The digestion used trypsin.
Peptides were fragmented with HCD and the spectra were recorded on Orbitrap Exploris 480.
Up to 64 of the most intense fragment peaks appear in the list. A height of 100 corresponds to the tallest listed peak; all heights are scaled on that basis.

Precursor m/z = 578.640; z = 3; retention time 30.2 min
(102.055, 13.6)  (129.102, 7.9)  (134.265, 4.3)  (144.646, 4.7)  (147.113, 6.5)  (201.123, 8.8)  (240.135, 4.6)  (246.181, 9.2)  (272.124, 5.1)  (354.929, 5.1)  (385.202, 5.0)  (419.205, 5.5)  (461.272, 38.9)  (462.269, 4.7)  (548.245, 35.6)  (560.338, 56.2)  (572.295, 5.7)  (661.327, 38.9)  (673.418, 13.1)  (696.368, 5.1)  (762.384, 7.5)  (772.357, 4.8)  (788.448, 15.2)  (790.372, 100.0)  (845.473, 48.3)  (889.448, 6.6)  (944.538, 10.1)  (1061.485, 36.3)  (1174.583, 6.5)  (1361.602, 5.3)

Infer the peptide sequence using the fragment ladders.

For the precursor at m/z 578.640 in charge state 3+, the neutral mass is 1732.898 Da.

y series, C-terminal end first, starting from the mass of water plus a proton (19.018):
y1 147.113: +128.095 = K
y2 246.181: +99.068 = V
y? 461.272: +215.091 = perhaps N + T, or Q + S (order unknown)
y? 560.338: +99.066 = V
y? 673.418: +113.080 = L/I
y? 788.448: +115.030 = D
y? 845.473: +57.025 = G
y? 944.538: +99.065 = V
End of the y ladder to MH+: 789.37 = a gap of unknown composition

b ladder from the N-terminus, baseline proton = 1.007:
b? 419.205: +418.198 = a gap of unknown composition
b? 548.245: +129.040 = E
b? 661.327: +113.082 = L/I
b? 790.372: +129.045 = E
b? 889.448: +99.076 = V
b? 1061.485: +172.037 = perhaps D + G (order unknown)
b? 1174.583: +113.098 = L/I

Together the steps give [418.198]ELEVGDLV[215.091]VK, with each open stretch written as its mass. L stands for leucine or isoleucine, which have the same mass.

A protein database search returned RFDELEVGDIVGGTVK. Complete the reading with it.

The gap of 418.198 is RFD, calculated 418.196.
The gap of 215.091 is GGT, calculated 215.091.
Total: 1732.900 Da calculated, 1732.898 Da from the precursor.

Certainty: 0.99
Identified fragments: E immonium = 102.06, y1-H2O = 129.10, y1 = 147.11, int TV = 201.12, y2 = 246.18, int VGD = 272.12, b3 = 419.21, y5 = 461.27, b4 = 548.25, y6 = 560.34, b5 = 661.33, y7 = 673.42, b6-H2O = 772.36, y8 = 788.45, b6 = 790.37, y9 = 845.47, b7 = 889.45, y10 = 944.54, b9 = 1061.49, b10 = 1174.58